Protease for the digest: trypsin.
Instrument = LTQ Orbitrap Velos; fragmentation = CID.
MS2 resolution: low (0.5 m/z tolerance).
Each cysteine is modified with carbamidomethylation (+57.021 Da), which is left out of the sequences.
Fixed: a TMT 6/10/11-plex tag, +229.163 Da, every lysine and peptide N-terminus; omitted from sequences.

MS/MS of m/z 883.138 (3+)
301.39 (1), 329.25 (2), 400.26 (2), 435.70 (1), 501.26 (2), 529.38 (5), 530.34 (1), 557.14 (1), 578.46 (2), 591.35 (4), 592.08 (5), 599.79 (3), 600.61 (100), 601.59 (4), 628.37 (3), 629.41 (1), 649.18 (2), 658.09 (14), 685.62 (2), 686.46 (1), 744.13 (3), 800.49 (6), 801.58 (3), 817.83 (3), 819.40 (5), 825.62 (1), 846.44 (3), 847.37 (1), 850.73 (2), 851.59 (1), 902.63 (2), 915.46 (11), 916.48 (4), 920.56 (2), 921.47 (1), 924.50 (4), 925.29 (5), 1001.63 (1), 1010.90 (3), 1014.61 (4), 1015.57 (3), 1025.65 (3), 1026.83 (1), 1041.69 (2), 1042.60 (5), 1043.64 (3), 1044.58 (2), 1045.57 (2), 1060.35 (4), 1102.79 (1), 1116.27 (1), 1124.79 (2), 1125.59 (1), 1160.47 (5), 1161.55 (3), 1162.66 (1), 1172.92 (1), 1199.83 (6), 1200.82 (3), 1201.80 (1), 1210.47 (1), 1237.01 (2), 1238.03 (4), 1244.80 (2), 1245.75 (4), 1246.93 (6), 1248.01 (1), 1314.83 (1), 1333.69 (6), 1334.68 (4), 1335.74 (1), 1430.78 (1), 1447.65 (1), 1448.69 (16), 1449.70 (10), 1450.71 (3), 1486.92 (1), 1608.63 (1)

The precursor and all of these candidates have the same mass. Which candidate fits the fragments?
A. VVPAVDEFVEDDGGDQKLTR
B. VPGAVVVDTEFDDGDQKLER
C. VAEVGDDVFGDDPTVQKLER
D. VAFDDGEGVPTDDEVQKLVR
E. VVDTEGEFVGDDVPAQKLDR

Option C: VAEVGDDVFGDDPTVQKLER.

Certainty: high, 99%
Interpreted peaks:
ion	m/z
b3	529.38
b3 M+1	530.34
y8++	600.61
b4	628.37
b4 M+1	629.41
y9++	658.09
b6	800.49
b6 M+1	801.58
y5	902.63
b7	915.46
b7 M+1	916.48
y14++	924.50
b8	1014.61
b8 M+1	1015.57
y17++	1060.35
y8	1199.83
y8 M+1	1200.82
b11	1333.69
b11 M+1	1334.68
b12	1448.69
b12 M+1	1449.70